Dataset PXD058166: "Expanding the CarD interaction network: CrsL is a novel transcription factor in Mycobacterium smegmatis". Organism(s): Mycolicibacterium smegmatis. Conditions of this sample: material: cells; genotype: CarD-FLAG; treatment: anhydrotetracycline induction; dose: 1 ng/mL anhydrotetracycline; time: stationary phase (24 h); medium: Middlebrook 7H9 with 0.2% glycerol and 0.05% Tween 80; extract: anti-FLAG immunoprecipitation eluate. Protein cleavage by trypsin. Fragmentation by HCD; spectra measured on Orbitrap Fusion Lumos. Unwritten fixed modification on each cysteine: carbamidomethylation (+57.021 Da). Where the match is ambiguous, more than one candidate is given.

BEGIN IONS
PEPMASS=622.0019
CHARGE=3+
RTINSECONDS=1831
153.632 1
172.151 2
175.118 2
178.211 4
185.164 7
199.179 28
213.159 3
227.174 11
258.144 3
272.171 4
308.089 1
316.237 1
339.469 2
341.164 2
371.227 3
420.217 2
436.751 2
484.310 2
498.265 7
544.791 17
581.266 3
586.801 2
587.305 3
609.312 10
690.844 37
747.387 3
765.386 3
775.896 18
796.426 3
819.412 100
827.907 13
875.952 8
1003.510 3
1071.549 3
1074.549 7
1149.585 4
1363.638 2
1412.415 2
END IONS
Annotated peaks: 175.118 = y(1), 544.791 = y(11)(2+), 609.312 = y(12)(2+), 690.844 = y(13)(2+), 747.387 = y(14)(2+), 775.896 = y(15)(2+), 819.412 = y(16)(2+), 875.952 = y(17)(2+), 227.174 = b(2), 371.227 = b(4), 484.310 = b(5), 1071.549 = y(11)-NH3, 199.179 = a(2), 258.144 = int. LSG
Possible identities:
1) LLSGIYEPTRGSATVSGR (prob. 90%)
PTMs: none; Molecular formula: C80H134N24O27; Theoretical neutral mass: 1862.9850 Da; Precursor mass error: -0.6 ppm; Bonds covered: 8 of 17; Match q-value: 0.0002; From protein: O-antigen/lipopolysaccharide ABC transporter ATP-binding protein RfbE (rfbE, I7GGD1); Organism: Mycolicibacterium smegmatis; Neutral mass: 1862.984 Da